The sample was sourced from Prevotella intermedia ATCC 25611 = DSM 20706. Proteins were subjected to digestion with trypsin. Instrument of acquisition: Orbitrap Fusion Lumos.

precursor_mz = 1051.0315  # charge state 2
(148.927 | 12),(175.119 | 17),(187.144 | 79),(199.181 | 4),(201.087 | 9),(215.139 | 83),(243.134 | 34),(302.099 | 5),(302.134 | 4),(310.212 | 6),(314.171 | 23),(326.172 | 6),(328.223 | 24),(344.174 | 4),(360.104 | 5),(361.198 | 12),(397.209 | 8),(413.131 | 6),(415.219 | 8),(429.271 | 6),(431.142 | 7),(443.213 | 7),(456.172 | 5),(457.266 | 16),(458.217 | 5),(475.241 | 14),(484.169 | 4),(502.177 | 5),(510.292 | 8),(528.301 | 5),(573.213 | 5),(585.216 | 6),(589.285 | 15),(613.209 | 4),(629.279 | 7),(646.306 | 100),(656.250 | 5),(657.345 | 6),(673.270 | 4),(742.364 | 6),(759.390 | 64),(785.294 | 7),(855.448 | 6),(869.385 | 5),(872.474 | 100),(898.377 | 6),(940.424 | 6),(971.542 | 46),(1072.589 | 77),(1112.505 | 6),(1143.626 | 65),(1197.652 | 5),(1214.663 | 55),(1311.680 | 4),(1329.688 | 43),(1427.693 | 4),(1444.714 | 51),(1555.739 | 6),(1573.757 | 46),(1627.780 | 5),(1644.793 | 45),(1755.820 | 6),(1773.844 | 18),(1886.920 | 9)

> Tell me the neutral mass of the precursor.
Evaluating 2 × (m/z − 1.00728) gives 2100.048 Da.

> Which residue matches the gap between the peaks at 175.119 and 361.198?
Here the gap is 186.079, a match for tryptophan (W) with its residue mass of 186.079.

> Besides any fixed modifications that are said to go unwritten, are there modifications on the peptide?
The answer is no.

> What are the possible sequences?
TILEAEDDAATVLLGNNWR (0.99)

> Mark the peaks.
646.31 is y5, 872.47 is y7, 215.14 is b2, 187.14 is a2, 1072.59 is y9, 1143.63 is y10, 759.39 is y6, 1214.66 is y11, 1444.71 is y13, 1573.76 is y14, 971.54 is y8, 1644.79 is y15, 1329.69 is y12, 243.13 is int LE, 328.22 is b3, 314.17 is int LEA, 1773.84 is y16, 175.12 is y1, 457.27 is b4, 589.29 is y4, 475.24 is y3, 361.20 is y2, 1886.92 is y17, 201.09 is int EA, 510.29 is b5-H2O, 443.21 is int LEAE, 629.28 is y5-NH3, 431.14 is int AEDD, 742.36 is y6-NH3, 1555.74 is y14-H2O, 940.42 is b9-H2O, 855.45 is y7-NH3, 1112.51 is b11-H2O, 429.27 is a4, 1755.82 is y16-H2O, 310.21 is b3-H2O, 657.35 is b6, 1627.78 is y15-NH3, 528.30 is b5, 302.10 is int DDA, 360.10 is int EDD, 458.22 is y3-NH3, 869.39 is b8-H2O, 344.17 is y2-NH3, 1311.68 is y12-H2O, 1427.69 is y13-NH3

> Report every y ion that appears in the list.
y1, y2, y3, y4, y5, y6, y7, y8, y9, y10, y11, y12, y13, y14, y15, y16 and y17.

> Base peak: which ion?
That peak, m/z 646.306, is y5: the last 5 residues (GNNWR), charge 1+.

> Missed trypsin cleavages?
Missed cleavages: none.

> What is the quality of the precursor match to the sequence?
Referenced to the computed m/z of 1051.0317, the error is -0.1 ppm.